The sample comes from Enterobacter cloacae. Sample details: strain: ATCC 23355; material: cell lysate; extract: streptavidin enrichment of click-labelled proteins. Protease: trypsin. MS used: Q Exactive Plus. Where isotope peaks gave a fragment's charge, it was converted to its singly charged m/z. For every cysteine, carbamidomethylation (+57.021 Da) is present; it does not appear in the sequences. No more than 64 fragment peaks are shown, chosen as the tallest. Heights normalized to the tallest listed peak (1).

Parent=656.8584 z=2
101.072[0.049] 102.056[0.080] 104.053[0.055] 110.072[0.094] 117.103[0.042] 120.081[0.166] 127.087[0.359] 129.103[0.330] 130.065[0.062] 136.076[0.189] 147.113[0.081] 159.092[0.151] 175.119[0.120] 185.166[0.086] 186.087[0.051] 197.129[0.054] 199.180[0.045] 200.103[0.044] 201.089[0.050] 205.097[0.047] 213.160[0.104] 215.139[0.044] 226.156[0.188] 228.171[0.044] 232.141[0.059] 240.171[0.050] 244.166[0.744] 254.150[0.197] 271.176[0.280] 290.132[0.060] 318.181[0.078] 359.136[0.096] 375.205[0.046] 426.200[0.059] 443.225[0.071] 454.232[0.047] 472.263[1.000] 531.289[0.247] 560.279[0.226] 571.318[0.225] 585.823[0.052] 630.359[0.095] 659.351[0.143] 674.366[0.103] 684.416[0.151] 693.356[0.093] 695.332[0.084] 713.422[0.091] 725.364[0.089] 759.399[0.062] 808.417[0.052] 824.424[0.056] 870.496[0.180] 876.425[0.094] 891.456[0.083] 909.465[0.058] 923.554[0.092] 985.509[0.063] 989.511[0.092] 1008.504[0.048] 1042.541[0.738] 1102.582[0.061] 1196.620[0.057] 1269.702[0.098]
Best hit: VK(carb)GDWLVPMPK
Posterior probability: 0.80
Competing matches: (carb)-VKGDWLVPMPK (prob. 0.10)
Too few site-determining ions to place the modification firmly.
Measured neutral mass: 1311.702 Da
Fragment ions for the leading candidate: immonium M (104.053), y1-H2O+ (129.103), y1+ (147.113), immonium W (159.092), LV-CO internal (185.166), VP internal (197.129), LV internal (213.160), y2-H2O+ (226.156), y2+ (244.166), b2-NH3+ (254.150), b2+ (271.176), GDW internal (359.136), y3+ (375.205), b4-NH3+ (426.200), b4+ (443.225), y4+ (472.263), y5+ (571.318), y6+ (684.416), b6-NH3+ (725.364), b7-NH3+ (824.424), y7+ (870.496), y8+ (985.509), y9+ (1042.541), y10-NH3+ (1196.620)